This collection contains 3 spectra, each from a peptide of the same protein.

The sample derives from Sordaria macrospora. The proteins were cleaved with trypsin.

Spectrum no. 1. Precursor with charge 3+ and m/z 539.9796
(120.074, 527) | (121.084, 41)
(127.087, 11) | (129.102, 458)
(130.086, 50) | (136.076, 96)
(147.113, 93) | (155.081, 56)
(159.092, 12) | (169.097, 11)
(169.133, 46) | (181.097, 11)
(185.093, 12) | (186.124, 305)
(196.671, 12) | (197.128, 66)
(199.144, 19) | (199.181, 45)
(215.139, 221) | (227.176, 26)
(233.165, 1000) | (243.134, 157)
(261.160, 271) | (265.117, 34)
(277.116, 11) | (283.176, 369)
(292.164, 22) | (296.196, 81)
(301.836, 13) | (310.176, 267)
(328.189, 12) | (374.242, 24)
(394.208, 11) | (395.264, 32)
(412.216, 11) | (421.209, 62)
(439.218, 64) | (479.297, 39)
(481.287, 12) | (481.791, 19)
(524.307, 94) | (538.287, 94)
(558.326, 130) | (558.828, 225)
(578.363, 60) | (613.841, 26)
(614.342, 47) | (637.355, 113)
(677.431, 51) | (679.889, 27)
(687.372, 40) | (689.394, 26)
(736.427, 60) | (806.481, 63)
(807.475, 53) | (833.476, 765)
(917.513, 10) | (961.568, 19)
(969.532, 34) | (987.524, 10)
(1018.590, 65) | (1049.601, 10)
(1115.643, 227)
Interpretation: FIIEPGKPVVVEYK - 99%
Interpreted peaks:
mz,ion
147.113,y1
310.176,y2
439.218,y3
538.287,y4
637.355,y5
736.427,y6
833.476,y7
961.568,y8
481.287,y8++
1018.590,y9
1115.643,y10
558.326,y10++
261.160,b2
374.242,b3
129.102,y1-H2O
130.086,y1-NH3
292.164,y2-H2O
421.209,y3-H2O
613.841,y11-H2O++
233.165,a2
127.087,int. PG-CO
155.081,int. PG
169.133,int. PV-CO
186.124,int. GK
197.128,int. PV
199.144,int. VV
199.181,int. II-CO
215.139,int. IE-CO
227.176,int. II
243.134,int. IE
283.176,int. PGK
296.196,int. PVV
328.189,int. VVE
395.264,int. PVVV
412.216,int. EPGK
479.297,int. PGKPV
524.307,int. PVVVE
578.363,int. PGKPVV
687.372,int. PVVVEY
136.076,Y immonium

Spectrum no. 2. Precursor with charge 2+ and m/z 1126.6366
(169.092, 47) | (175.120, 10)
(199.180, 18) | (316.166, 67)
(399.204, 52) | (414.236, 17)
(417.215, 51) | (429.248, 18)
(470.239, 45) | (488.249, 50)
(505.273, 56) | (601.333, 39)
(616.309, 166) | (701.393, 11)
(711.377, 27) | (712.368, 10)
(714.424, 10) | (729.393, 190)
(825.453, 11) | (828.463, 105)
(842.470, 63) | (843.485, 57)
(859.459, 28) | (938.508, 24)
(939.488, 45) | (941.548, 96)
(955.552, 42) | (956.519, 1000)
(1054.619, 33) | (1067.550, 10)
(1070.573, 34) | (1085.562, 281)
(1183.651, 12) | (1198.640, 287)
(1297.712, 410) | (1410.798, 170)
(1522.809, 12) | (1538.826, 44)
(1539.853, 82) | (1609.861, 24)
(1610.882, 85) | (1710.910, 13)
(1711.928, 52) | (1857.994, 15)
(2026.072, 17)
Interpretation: LIPAFTAQIVIEPPASVGTTAR - 99%
Interpreted peaks:
mz,ion
175.120,y1
505.273,y5
859.459,y9
956.519,y10
1085.562,y11
1198.640,y12
1297.712,y13
1410.798,y14
1538.826,y15
1609.861,y16
1710.910,y17
1857.994,y18
2026.072,y20
714.424,b7
842.470,b8
955.552,b9
1054.619,b10
488.249,y5-NH3
938.508,y10-H2O
939.488,y10-NH3
1067.550,y11-H2O
825.453,b8-NH3
199.180,a2
316.166,int. PAF
429.248,int. IPAF
616.309,int. PAFTAQ

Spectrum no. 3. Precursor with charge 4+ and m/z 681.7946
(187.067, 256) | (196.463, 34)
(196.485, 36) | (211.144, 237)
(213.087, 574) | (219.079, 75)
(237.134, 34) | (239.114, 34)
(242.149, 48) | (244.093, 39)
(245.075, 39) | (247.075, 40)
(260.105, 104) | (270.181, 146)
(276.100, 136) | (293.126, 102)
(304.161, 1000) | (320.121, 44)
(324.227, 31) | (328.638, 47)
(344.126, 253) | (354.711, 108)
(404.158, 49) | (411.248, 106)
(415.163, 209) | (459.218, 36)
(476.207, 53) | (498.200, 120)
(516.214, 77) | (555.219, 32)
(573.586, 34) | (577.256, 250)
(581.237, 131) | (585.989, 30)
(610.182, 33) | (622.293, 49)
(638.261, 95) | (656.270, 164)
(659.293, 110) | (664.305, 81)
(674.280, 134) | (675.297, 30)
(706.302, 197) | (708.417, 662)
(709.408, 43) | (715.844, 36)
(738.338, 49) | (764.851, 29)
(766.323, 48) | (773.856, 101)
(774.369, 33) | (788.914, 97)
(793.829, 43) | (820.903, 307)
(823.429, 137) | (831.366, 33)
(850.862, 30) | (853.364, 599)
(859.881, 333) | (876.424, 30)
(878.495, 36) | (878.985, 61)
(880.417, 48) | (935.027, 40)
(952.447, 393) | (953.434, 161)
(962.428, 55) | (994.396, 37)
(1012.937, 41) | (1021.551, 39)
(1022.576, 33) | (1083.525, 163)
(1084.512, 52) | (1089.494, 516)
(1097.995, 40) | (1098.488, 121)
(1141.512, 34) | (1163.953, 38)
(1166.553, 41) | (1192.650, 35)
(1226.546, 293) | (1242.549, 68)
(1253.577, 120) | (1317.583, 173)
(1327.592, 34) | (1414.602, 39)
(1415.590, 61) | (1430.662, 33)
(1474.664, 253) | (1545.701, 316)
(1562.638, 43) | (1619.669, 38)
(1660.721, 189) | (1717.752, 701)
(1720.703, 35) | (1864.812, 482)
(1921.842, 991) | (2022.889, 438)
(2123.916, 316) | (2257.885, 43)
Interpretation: GEPDMATTGFGDAFTHHVFETGDER - 99%
Interpreted peaks:
mz,ion
304.161,y2
476.207,y4
577.256,y5
706.302,y6
853.364,y7
952.447,y8
1089.494,y9
1226.546,y10
1327.592,y11
664.305,y11++
1474.664,y12
1545.701,y13
1660.721,y14
1717.752,y15
1864.812,y16
1921.842,y17
2022.889,y18
2123.916,y19
1097.995,y20++
764.851,y13-NH3++
850.862,y15-NH3++
213.087,int. PD
219.079,int. DM-CO
237.134,int. HV
239.114,int. TH
244.093,int. GDA
245.075,int. DE
247.075,int. DM
320.121,int. FGD
344.126,int. PDM
415.163,int. PDMA
516.214,int. PDMAT

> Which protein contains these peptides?
Uncharacterized protein (SMACR_04591, A0A8S9A4V3).

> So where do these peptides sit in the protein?
LIPAFTAQIVIEPPASVGTTAR (6-27), GEPDMATTGFGDAFTHHVFETGDER (110-134), FIIEPGKPVVVEYK (149-162).

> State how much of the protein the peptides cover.
Coverage: 61 of 169 residues, 36%.